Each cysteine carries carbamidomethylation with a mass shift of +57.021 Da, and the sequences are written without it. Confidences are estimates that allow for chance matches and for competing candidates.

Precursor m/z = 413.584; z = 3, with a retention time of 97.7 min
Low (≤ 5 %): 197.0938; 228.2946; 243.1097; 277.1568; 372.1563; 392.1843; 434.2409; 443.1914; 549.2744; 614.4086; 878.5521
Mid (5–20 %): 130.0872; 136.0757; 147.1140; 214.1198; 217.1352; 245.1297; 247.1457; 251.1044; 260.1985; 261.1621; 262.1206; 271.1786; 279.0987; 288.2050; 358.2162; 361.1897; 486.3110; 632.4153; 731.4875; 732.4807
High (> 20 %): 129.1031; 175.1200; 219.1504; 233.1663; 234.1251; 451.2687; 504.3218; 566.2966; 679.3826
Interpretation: FVNFVKPFLK
Confidence in the match: 0.99
Modifications: none
Elemental formula: C64H95N13O12
Theoretical neutral mass: 1237.7223 Da
Intensity explained: 35%
Bonds covered: 7 of 9
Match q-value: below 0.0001
Source protein: Cellular retinaldehyde-binding protein (732889, Q1HQ95)
Neutral mass: 1237.730 Da
Peak annotations: 147.1140 is y1+; 260.1985 is y2+; 504.3218 is y4+; 632.4153 is y5+; 731.4875 is y6+; 878.5521 is y7+; 247.1457 is b2+; 361.1897 is b3+; 129.1031 is y1-H2O+; 130.0872 is y1-NH3+; 486.3110 is y4-H2O+; 219.1504 is a2+; 358.2162 is int. PFL

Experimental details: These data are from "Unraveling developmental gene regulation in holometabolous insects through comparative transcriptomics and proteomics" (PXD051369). Taxonomy: Bombyx mori. The sample: material: whole animal; time: egg, freshly laid (white); stage: egg. The protein sample was treated with trypsin for digestion. The mass spectrometer used was Orbitrap Exploris 480, with HCD as the fragmentation method.